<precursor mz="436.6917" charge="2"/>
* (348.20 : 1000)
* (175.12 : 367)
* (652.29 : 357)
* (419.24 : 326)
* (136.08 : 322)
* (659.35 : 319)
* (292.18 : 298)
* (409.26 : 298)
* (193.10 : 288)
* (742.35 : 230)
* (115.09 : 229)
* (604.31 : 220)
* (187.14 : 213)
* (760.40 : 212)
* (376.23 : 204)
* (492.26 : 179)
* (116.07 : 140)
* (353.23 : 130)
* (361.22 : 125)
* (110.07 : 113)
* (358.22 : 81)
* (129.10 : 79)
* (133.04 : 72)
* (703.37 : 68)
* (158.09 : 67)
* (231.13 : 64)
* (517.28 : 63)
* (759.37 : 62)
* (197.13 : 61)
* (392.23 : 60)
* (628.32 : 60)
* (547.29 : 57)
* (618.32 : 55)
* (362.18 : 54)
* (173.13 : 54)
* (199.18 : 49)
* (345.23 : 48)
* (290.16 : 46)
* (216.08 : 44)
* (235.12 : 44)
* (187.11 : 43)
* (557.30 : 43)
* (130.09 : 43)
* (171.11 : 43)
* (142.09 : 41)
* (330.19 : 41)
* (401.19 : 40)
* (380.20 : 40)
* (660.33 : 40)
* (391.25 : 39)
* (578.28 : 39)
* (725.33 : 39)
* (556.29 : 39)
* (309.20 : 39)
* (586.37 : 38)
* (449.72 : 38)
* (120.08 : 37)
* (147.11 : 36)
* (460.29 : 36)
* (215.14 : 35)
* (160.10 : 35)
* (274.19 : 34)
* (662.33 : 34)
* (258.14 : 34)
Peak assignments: 175.12 (y1 +R) | 274.19 (y2 +V) | 361.22 (y3 +S) | 492.26 (y4 +M) | 652.29 (y5 +C[Carbamidomethyl]) | 158.09 (y1-NH3) | 193.10 (a2) | 133.04 (immonium C(cam)) | 136.08 (immonium Y)
Best hit: GYC[Carbamidomethyl]MSVR
Confidence in the match: 0.99
Close rivals: -
Chemical formula: C35H57N11O11S2; Precursor mass error: +0.9 ppm; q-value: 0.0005; Observed mass: 871.369 Da

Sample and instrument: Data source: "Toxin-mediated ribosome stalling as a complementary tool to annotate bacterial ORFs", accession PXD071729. Sample species: Mycobacterium tuberculosis H37Rv. The protease here was trypsin. The instrument was Orbitrap Eclipse.